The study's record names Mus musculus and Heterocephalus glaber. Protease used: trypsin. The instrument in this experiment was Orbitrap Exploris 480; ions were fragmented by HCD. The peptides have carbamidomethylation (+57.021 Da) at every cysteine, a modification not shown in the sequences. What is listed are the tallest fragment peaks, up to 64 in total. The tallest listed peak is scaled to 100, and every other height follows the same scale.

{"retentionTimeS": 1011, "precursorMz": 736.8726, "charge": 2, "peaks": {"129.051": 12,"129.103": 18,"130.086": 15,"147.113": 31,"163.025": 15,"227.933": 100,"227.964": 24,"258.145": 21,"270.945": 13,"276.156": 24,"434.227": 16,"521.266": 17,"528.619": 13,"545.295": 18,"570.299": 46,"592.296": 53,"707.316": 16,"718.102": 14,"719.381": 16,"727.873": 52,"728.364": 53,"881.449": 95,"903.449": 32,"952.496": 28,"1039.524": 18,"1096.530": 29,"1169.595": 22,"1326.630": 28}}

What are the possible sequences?
  GGARVEPVDASGTEK | 99%

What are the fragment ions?
* 129.103 = y(1)-H2O
* 130.086 = y(1)-NH3
* 147.113 = y(1)
* 258.145 = y(2)-H2O
* 276.156 = y(2)
* 434.227 = y(4)
* 521.266 = y(5)
* 570.299 = b(6)
* 592.296 = y(6)
* 707.316 = y(7)
* 727.873 = precursor-H2O^2
* 728.364 = precursor-NH3^2
* 881.449 = b(9)
* 903.449 = y(9)
* 952.496 = b(10)
* 1039.524 = b(11)
* 1096.530 = b(12)
* 1326.630 = b(14)

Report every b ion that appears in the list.
b6, b9, b10, b11, b12 and b14.

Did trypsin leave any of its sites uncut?
Total missed: 1 (after R4).

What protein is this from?
4-trimethylaminobutyraldehyde dehydrogenase (Aldh9a1, Q9JLJ2, Mus musculus), residues 16 to 30.